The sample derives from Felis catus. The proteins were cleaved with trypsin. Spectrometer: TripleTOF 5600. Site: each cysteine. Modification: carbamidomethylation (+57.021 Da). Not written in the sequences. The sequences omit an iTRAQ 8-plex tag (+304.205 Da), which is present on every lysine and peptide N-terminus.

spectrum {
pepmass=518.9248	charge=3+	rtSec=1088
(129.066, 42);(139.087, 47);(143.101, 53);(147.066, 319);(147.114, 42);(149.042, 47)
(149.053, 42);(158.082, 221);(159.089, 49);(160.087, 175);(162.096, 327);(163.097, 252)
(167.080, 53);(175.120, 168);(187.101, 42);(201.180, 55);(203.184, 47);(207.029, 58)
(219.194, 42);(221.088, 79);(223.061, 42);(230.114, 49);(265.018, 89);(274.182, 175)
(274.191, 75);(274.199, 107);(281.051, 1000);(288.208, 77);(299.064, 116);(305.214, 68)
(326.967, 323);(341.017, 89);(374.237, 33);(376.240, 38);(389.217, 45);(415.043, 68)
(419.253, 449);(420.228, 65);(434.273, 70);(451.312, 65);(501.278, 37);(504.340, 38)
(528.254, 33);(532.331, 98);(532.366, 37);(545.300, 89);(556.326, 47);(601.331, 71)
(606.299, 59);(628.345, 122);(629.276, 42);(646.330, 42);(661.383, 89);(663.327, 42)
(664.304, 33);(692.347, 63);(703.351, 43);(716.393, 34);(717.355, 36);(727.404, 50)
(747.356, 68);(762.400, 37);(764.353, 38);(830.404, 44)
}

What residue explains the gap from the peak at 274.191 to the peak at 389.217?
It works out to 115.026, which fits aspartate (D) (residue mass 115.027).

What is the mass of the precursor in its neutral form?
The neutral mass is 1553.753 Da, from (m/z − 1.00728) × 3.

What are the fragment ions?
175.120,y1
274.191,y2
305.214,cleaved tag
389.217,y3
419.253,b1
504.340,a2
532.331,b2
661.383,b3
747.356,y6
830.404,y7-CH4SO

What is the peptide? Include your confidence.
NIEM(+15.99)TQEDVR
P(correct): 99%
Competing matches: none found

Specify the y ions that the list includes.
y1, y2, y3 and y6.

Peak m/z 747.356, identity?
Assignment for m/z 747.356: y6, i.e. the last 6 residues (TQEDVR), charge 1+.